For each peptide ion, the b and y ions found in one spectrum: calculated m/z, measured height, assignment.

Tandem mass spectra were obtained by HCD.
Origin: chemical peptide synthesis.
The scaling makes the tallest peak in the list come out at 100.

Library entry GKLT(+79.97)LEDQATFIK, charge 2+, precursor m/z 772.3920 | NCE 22
147.113, 30 <y1>; 186.124, 34 <b2>; 260.197, 30 <y2>; 299.208, 27 <b3>; 407.265, 24 <y3>; 480.222, 33 <b4>; 508.313, 15 <y4>; 579.350, 17 <y5>;
593.306, 48 <b5>; 707.409, 56 <y6>; 722.348, 34 <b6>; 822.436, 61 <y7>; 837.375, 55 <b7>; 951.478, 100 <y8>; 1036.471, 14 <b9>; 1064.562, 81 <y9>;
1137.519, 17 <b10>; 1245.576, 25 <y10>; 1284.587, 19 <b11>; 1358.660, 23 <y11>; 1397.671, 35 <b12>

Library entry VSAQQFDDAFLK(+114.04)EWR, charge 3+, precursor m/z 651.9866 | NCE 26
175.119, 23 <y1>; 187.108, 50 <b2>; 258.145, 4 <b3>; 361.198, 41 <y2>; 366.693, 15 <y4(2+)>; 386.203, 19 <b4>; 423.235, 35 <y5(2+)>; 490.241, 55 <y3>;
496.769, 32 <y6(2+)>; 514.262, 14 <b5>; 532.288, 15 <y7(2+)>; 589.801, 10 <y8(2+)>; 647.315, 17 <y9(2+)>; 661.330, 7 <b6>; 720.849, 55 <y10(2+)>; 732.379, 92 <y4>;
732.859, 4 <b12(2+)>; 776.357, 62 <b7>; 784.878, 67 <y11(2+)>; 797.381, 3 <b13(2+)>; 845.463, 65 <y5>; 848.908, 34 <y12(2+)>; 884.426, 95 <y13(2+)>; 890.420, 1 <b14(2+)>;
891.384, 18 <b8>; 927.942, 100 <y14(2+)>; 962.421, 30 <b9>; 992.531, 29 <y6>; 1063.568, 9 <y7>; 1109.490, 17 <b10>; 1178.595, 7 <y8>; 1222.574, 4 <b11>;
1293.622, 10 <y9>; 1440.691, 8 <y10>; 1568.749, 2 <y11>

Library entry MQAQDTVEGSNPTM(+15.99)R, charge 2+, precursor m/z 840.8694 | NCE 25
175.119, 6 <y1>; 260.106, 67 <b2>; 322.154, 4 <y2>; 331.143, 31 <b3>; 459.202, 15 <b4>; 520.255, 54 <y4>; 574.229, 14 <b5>; 634.298, 20 <y5>;
675.277, 11 <b6>; 675.801, 6 <y12(2+)>; 711.320, 19 <y13(2+)>; 721.330, 16 <y6>; 774.345, 15 <b7>; 775.349, 10 <y14(2+)>; 778.351, 67 <y7>; 903.388, 13 <b8>;
907.394, 100 <y8>; 960.409, 5 <b9>; 1006.462, 39 <y9>; 1047.441, 4 <b10>; 1107.510, 29 <y10>; 1161.484, 6 <b11>; 1222.537, 58 <y11>; 1350.595, 37 <y12>;
1421.633, 52 <y13>

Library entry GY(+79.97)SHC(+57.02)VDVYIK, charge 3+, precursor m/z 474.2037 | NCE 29
147.113, 100 <y1>; 260.197, 59 <y2>; 261.668, 3 <y4(2+)>; 263.078, 13 <b4(2+)>; 301.058, 41 <b2>; 343.094, 52 <b5(2+)>; 423.260, 58 <y3>; 448.731, 9 <y7(2+)>;
450.141, 58 <b7(2+)>; 499.676, 9 <b8(2+)>; 517.260, 32 <y8(2+)>; 522.329, 50 <y4>; 525.149, 48 <b4>; 560.776, 99 <y9(2+)>; 581.207, 4 <b9(2+)>; 637.356, 84 <y5>;
682.291, 47 <y10(2+)>; 685.180, 39 <b5>; 736.424, 33 <y6>; 784.248, 12 <b6>; 896.455, 50 <y7>; 899.275, 60 <b7>; 998.344, 68 <b8>; 1161.407, 24 <b9>

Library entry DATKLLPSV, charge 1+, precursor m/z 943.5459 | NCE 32
187.071, 5 <b2>; 205.118, 1 <y2>; 288.119, 13 <b3>; 302.171, 16 <y3>; 415.255, 9 <y4>; 416.214, 29 <b4>; 529.298, 100 <b5>; 642.382, 93 <b6>;
656.434, 3 <y6>; 739.435, 4 <b7>; 826.467, 2 <b8>

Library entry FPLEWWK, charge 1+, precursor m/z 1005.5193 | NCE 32
147.113, 6 <y1>; 245.128, 13 <b2>; 333.192, 32 <y2>; 358.213, 9 <b3>; 487.255, 61 <b4>; 519.271, 92 <y3>; 648.314, 48 <y4>; 673.334, 100 <b5>;
761.398, 11 <y5>; 858.451, 41 <y6>; 859.414, 62 <b6>

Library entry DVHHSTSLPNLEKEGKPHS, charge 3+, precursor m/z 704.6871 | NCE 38
106.050, 6 <y1>; 243.109, 34 <y2>; 340.162, 100 <y3>; 352.162, 99 <b3>; 382.670, 7 <b7(2+)>; 391.711, 9 <y7(2+)>; 439.212, 6 <b8(2+)>; 456.233, 4 <y8(2+)>;
468.257, 9 <y4>; 487.738, 5 <b9(2+)>; 489.220, 35 <b4>; 525.278, 25 <y5>; 544.760, 11 <b10(2+)>; 569.796, 5 <y10(2+)>; 576.253, 17 <b5>; 601.302, 8 <b11(2+)>;
618.323, 21 <y11(2+)>; 654.321, 22 <y6>; 764.332, 19 <b7>; 768.904, 4 <y14(2+)>; 782.416, 31 <y7>; 812.420, 7 <y15(2+)>; 877.416, 28 <b8>; 880.950, 6 <y16(2+)>;
911.458, 14 <y8>; 1024.542, 9 <y9>; 1088.512, 13 <b10>; 1138.585, 4 <y10>; 1235.638, 17 <y11>

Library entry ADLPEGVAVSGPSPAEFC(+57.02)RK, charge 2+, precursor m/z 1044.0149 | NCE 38
147.113, 1 <y1>; 187.071, 8 <b2>; 300.155, 9 <b3>; 303.214, 6 <y2>; 397.208, 8 <b4>; 463.245, 4 <y3>; 583.272, 5 <b6>; 610.313, 24 <y4>;
618.296, 3 <y11(2+)>; 682.341, 8 <b7>; 739.356, 8 <y5>; 753.378, 5 <b8>; 781.393, 2 <y15(2+)>; 810.393, 2 <y6>; 852.446, 1 <b9>; 894.441, 7 <y17(2+)>;
907.445, 34 <y7>; 994.477, 7 <y8>; 1091.530, 32 <y9>; 1148.552, 51 <y10>; 1235.584, 100 <y11>; 1334.652, 37 <y12>; 1405.689, 54 <y13>; 1504.758, 8 <y14>;
1561.779, 8 <y15>

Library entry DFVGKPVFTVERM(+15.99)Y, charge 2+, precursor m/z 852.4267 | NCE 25
263.103, 40 <b2>; 362.171, 29 <b3>; 419.193, 18 <b4>; 485.218, 5 <y3>; 547.287, 11 <b5>; 579.287, 4 <y9(2+)>; 614.260, 3 <y4>; 643.334, 10 <y10(2+)>;
644.340, 3 <b6>; 671.845, 22 <y11(2+)>; 688.372, 4 <b12(2+)>; 713.329, 2 <y5>; 721.379, 15 <y12(2+)>; 743.409, 4 <b7>; 761.890, 5 <b13(2+)>; 794.913, 21 <y13(2+)>;
814.376, 7 <y6>; 890.477, 3 <b8>; 961.445, 9 <y7>; 991.525, 1 <b9>; 1060.513, 3 <y8>; 1090.593, 1 <b10>; 1157.566, 100 <y9>; 1219.636, 1 <b11>;
1285.661, 1 <y10>; 1342.682, 5 <y11>

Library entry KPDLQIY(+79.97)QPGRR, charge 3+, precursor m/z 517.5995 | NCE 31
175.119, 13 <y1>; 226.155, 9 <b2>; 243.151, 15 <y4(2+)>; 307.180, 3 <y5(2+)>; 341.182, 3 <b3>; 428.695, 4 <y6(2+)>; 485.294, 13 <y4>; 549.266, 4 <y8(2+)>;
582.325, 1 <b5>; 605.808, 33 <y9(2+)>; 613.353, 5 <y5>; 663.322, 31 <y10(2+)>; 695.409, 4 <b6>; 711.848, 100 <y11(2+)>; 856.383, 12 <y6>; 938.438, 5 <b7>;
969.467, 9 <y7>; 1097.525, 2 <y8>

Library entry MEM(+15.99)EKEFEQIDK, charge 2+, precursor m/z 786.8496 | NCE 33
147.113, 52 <y1>; 261.090, 42 <b2>; 262.140, 100 <y2>; 375.224, 34 <y3>; 408.126, 23 <b3>; 503.282, 22 <y4>; 518.769, 8 <y8(2+)>; 535.712, 3 <b8(2+)>;
537.168, 14 <b4>; 583.290, 3 <y9(2+)>; 599.741, 8 <b9(2+)>; 632.325, 17 <y5>; 656.808, 33 <y10(2+)>; 665.263, 6 <b5>; 721.329, 15 <y11(2+)>; 779.393, 29 <y6>;
794.306, 11 <b6>; 908.436, 43 <y7>; 941.374, 8 <b7>; 1036.531, 34 <y8>; 1070.417, 12 <b8>; 1165.573, 20 <y9>; 1198.475, 11 <b9>; 1311.560, 3 <b10>;
1312.609, 8 <y10>; 1426.587, 5 <b11>

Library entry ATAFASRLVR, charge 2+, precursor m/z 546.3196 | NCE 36
173.092, 30 <b2>; 175.119, 100 <y1>; 387.271, 10 <y3>; 424.759, 15 <y7(2+)>; 460.277, 10 <y8(2+)>; 510.801, 25 <y9(2+)>; 705.368, 15 <b7>; 818.452, 15 <b8>;
917.520, 25 <b9>

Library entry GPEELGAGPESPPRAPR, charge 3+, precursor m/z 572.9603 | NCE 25
155.081, 7 <b2>; 284.124, 10 <b3>; 347.211, 1 <y6(2+)>; 390.727, 4 <y7(2+)>; 413.167, 9 <b4>; 503.775, 8 <y9(2+)>; 526.251, 10 <b5>; 532.286, 30 <y10(2+)>;
567.804, 17 <y11(2+)>; 583.272, 2 <b6>; 596.315, 100 <y12(2+)>; 652.857, 31 <y13(2+)>; 654.309, 3 <b7>; 717.378, 14 <y14(2+)>; 781.900, 8 <y15(2+)>